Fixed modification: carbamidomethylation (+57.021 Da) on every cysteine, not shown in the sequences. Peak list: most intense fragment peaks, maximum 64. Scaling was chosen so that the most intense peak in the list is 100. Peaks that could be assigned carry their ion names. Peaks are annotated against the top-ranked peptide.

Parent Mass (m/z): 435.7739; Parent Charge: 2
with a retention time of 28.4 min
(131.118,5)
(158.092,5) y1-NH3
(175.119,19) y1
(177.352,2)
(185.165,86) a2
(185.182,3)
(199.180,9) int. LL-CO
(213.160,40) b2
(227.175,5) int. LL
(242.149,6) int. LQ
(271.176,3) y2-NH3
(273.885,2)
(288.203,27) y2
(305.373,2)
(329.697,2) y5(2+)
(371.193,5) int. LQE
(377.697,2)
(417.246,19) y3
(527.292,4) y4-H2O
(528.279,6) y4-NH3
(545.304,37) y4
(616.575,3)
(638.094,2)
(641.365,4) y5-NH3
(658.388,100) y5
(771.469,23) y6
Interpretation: VLLQELR (near certain, 99%)
Formula: C39H71N11O11 | Calculated monoisotopic mass: 869.5335 Da | Mass error: -0.2 ppm | Explained intensity: 95% | Bonds covered: 6 of 6 | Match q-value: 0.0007 | Measured neutral mass: 869.533 Da

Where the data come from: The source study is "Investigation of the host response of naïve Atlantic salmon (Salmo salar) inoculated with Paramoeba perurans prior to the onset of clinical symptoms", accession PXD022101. The sample was sourced from Salmo salar. Recorded for this sample: material: blood serum. Cleaved with trypsin. Fragmentation was carried out by HCD, with Q Exactive as the instrument.